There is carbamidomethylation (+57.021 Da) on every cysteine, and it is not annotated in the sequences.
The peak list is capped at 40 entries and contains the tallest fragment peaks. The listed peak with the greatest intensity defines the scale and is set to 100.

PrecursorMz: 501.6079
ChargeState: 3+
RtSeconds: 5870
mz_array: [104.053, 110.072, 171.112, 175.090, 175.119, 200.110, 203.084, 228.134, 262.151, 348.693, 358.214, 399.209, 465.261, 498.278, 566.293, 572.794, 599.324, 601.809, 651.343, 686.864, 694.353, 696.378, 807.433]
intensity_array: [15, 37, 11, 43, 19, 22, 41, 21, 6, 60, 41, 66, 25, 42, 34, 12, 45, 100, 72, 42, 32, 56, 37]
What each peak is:
175.119  y1 +R
262.151  y2 +S
399.209  y3 +H
200.110  y3++
498.278  y4 +V
599.324  y5 +T
696.378  y6 +P
348.693  y6++
228.134  b3 +GGL
694.353  b7
807.433  b8 +L
572.794  y10-H2O++
171.112  int(GL)
110.072  imm H
Likeliest peptide: GGLLHTDLPTVHSR - high, 99%
Modifications: none
Molecular formula: C65H107N21O20
Calculated mass: 1501.8001 Da
Error: +1.2 ppm
Cleavages seen: 8 of 13
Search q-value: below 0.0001
From protein: Dihydroxy-acid dehydratase (ilvD, Q88CQ2)
Residues: 340-353
Species: Pseudomonas putida
Precursor neutral mass: 1501.802 Da

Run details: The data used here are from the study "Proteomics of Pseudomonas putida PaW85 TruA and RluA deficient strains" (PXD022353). This one is from Pseudomonas putida KT2440. Sample conditions: strain: PaW85 (KT2440 isogenic); material: whole cells; genotype: truA deletion; medium: M9 glucose + casamino acids; time: mid-log phase. The digesting enzyme was trypsin. Measurements were performed with LTQ Orbitrap XL as the instrument.